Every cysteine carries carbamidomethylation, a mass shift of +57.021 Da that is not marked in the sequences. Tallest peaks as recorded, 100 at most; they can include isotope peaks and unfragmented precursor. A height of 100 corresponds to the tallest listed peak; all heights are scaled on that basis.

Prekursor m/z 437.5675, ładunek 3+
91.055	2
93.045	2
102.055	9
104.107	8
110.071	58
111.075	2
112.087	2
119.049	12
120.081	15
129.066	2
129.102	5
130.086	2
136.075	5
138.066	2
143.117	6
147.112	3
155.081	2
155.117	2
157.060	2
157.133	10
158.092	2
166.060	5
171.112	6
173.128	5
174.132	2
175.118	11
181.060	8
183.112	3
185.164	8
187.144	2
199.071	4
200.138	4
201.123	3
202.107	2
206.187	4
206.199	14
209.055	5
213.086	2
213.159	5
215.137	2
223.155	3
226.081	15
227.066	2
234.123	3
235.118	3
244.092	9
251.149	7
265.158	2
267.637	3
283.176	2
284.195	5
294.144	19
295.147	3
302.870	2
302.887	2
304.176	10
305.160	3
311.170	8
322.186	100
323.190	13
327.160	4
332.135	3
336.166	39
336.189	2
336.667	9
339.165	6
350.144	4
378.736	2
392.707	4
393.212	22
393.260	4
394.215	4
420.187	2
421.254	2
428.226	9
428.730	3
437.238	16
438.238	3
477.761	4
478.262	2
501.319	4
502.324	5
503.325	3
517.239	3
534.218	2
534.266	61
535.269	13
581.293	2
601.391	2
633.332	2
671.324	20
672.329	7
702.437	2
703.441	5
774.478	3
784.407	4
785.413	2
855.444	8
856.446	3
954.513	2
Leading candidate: ENLVAIHPDFR
ID confidence: 99%
Competing matches: n/a
PTMs: none
Formula: C59H91N17O17
Theoretical neutral mass: 1309.6779 Da
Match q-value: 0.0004
Protein: von Willebrand factor A domain-containing protein 8 (Vwa8, Q8CC88)
Location: 887-897
Protein's organism: Mus musculus
Stretches of unproven order: E1-N2, P8-D9
Assignments:
y1: 175.118
y2: 322.186
y4: 534.266
y4 2+: 267.637
y5: 671.324
y5 2+: 336.166
y6: 784.407
y6 2+: 392.707
y7: 855.444
y7 2+: 428.226
y8: 954.513
y8 2+: 477.761
b2: 244.092
y1-NH3: 158.092
y2-H2O: 304.176
y2-NH3: 305.160
y3-NH3: 420.187
y4-NH3: 517.239
y5-H2O 2+: 327.160
b2-H2O: 226.081
b2-NH3: 227.066
b3-H2O: 339.165
a1: 102.055
int(VA-CO): 143.117
int(VA): 171.112
int(LV-CO): 185.164
int(PD): 213.086
int(LV): 213.159
int(IH-CO): 223.155
int(HP): 235.118
int(IH): 251.149
int(LVA): 284.195
int(HPD): 350.144
int(VAIH): 421.254
imm(H): 110.071
imm(R-NH3): 112.087
imm(F): 120.081
imm(H) M+1: 111.075
y2 M+1: 323.190
y5 2+ M+1: 336.667
y7 2+ M+1: 428.730
y8 2+ M+1: 478.262
y4 M+1: 535.269
y5 M+1: 672.329
y6 M+1: 785.413
y7 M+1: 856.446

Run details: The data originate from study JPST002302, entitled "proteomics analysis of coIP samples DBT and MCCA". Taxon: Mus musculus. Experimental condition: treatment: anti-MCCA antibody pull-down. Enzymatic digestion was performed using trypsin. Recorded with HCD fragmentation (instrument: Q Exactive).